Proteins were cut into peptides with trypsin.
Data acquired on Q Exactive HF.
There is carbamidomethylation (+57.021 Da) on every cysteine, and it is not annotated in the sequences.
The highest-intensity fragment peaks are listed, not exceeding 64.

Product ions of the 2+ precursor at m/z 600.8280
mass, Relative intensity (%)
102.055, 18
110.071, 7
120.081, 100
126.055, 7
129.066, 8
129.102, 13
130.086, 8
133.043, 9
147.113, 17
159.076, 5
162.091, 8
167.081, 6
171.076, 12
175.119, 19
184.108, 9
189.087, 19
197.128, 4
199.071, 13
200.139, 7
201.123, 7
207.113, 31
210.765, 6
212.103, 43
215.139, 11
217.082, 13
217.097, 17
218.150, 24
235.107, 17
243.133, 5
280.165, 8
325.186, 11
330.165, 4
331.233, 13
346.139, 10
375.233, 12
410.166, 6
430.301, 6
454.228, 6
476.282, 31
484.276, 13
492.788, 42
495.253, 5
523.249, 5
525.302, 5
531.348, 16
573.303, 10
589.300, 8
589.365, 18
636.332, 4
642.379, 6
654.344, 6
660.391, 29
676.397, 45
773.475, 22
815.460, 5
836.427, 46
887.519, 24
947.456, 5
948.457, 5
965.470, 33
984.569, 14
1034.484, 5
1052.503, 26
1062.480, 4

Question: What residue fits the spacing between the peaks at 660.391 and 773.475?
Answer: The spacing comes out at 113.084. That corresponds to leucine or isoleucine (L/I), residue mass 113.084.

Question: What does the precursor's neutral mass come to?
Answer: By the relation M = (m/z − 1.00728) × 2, M is 1199.641 Da.

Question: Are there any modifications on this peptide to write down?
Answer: No.

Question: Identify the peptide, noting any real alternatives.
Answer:
#1 ESPNIETVIAK: 99%

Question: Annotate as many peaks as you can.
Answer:
y9(2+) 492.788
y6 660.391
y2 218.150
y8 887.519
y7 773.475
a2 189.087
a1 102.055
y1 147.113
y5 531.348
y9 984.569
y1-H2O 129.102
y3 331.233
y9-NH3(2+) 484.276
b2-H2O 199.071
b2 217.082
internal PNI 325.186
y1-NH3 130.086
y2-NH3 201.123
y2-H2O 200.139
b4-H2O 410.166
y4 430.301
internal PNIETV 654.344
internal PNIE 454.228
y6-H2O 642.379
b5-H2O 523.249
internal ETV 330.165